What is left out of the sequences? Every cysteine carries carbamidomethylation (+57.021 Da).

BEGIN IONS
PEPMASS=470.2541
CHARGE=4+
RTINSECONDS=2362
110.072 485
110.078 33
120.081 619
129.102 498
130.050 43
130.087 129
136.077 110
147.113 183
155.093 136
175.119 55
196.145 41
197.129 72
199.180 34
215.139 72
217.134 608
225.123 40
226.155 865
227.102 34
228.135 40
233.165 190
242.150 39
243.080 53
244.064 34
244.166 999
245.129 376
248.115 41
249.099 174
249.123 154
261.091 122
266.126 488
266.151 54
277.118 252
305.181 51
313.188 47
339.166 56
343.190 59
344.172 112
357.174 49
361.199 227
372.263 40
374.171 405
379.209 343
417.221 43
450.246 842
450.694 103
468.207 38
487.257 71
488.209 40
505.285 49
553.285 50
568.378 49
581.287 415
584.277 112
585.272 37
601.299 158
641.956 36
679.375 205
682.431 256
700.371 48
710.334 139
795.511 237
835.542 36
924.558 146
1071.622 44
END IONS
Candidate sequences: {"HQIAMEPFEINVPKPK": "99%"}
Modifications: none
Formula: C86H136N22O23S
Calculated monoisotopic mass: 1876.9869 Da
Precursor mass error: +0.2 ppm
Share of listed intensity explained: 84%
Protein: Macrophage receptor MARCO (MARCO, Q9UEW3)
Location: 22-37
Organism: Homo sapiens
Precursor neutral mass: 1876.987 Da
What each peak is:
147.113	y_1
244.166	y_2
372.263	y_3
568.378	y_5
682.431	y_6
795.511	y_7
924.558	y_8
1071.622	y_9
266.126	b_2
379.209	b_3
450.246	b_4
581.287	b_5
710.334	b_6
129.102	y_1-H2O
130.087	y_1-NH3
226.155	y_2-H2O
248.115	b_2-H2O
249.099	b_2-NH3
361.199	b_3-H2O
197.129	VP internal
217.134	PF-CO internal
227.102	EP internal
228.135	IN internal
242.150	QI internal
243.080	ME-H2O internal
245.129	PF internal
249.123	FE-CO internal
261.091	ME internal
277.118	FE internal
313.188	QIA internal
374.171	EPF internal
487.257	PFEI internal
601.299	PFEIN internal
700.371	PFEINV internal
110.072	immonium H
120.081	immonium F

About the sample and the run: The sample under study is from Homo sapiens. Fragmentation was carried out by HCD.